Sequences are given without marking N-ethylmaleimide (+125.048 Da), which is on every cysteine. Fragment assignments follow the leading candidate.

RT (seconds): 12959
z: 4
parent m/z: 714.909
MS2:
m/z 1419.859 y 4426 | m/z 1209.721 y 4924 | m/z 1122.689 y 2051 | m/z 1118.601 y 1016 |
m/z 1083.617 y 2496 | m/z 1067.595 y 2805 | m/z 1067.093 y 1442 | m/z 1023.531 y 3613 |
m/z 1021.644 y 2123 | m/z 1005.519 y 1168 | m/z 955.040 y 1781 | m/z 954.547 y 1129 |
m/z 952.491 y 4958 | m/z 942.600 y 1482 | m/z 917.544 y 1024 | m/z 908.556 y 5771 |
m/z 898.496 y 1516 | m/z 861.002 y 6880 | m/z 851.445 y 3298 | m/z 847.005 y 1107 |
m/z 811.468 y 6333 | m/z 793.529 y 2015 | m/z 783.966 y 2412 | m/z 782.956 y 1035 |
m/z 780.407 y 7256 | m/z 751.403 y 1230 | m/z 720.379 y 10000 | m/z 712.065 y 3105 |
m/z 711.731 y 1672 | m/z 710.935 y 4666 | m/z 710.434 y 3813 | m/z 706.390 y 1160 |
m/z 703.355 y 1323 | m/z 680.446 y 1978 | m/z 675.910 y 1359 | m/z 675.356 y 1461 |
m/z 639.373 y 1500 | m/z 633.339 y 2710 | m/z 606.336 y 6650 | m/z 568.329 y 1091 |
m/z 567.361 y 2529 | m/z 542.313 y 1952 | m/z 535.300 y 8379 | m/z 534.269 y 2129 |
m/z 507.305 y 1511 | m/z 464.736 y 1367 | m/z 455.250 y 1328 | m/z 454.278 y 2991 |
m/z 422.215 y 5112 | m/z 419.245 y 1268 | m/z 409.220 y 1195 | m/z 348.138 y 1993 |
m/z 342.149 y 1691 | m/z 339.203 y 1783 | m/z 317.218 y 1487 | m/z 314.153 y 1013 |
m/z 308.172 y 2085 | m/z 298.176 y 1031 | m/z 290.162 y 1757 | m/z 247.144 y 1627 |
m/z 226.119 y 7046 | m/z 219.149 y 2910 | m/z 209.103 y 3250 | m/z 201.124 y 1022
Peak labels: {"b3-18": 298.176, "y3": 419.245, "y4": 534.269, "y5": 633.339, "b12^2+": 675.910, "y6": 780.407, "b14^2+": 782.956, "b15^2+": 811.468, "y7": 851.445, "b16^2+": 861.002, "b17^2+": 917.544, "y8": 952.491, "y9-18": 1005.519, "y9": 1023.531, "y10-18": 1118.601}
Plausible peptides:
1) ITTNKKPNLILNVDGVIATAFVDMLR - 90%
Mods: none; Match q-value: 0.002; Observed mass: 2855.607 Da; Stretches of unproven order: I1-N12, V13-D14, M24-R26
Probable second peptide in the scan: HAVNIANPQLCFPISTIDLLLHGLK, 4+, precursor 713.90. Ions: b2 209.103, b3 308.172, y3 317.218, b4 422.215, y4 454.278, b5 535.300, y5 567.361, b6 606.336, y6 680.446, b7 720.379, y7 793.529, y8 908.556, y9 1021.644, y10 1122.689, y11 1209.721, y13 1419.859

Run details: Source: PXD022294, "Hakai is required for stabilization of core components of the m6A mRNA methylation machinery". Organism of origin: Drosophila melanogaster. Experimental condition: strain: S2R+; material: cells; genotype: control knockdown (lacZ dsRNA). enzyme=trypsin. Instrument used: Q Exactive Plus. Fragmentation used: HCD.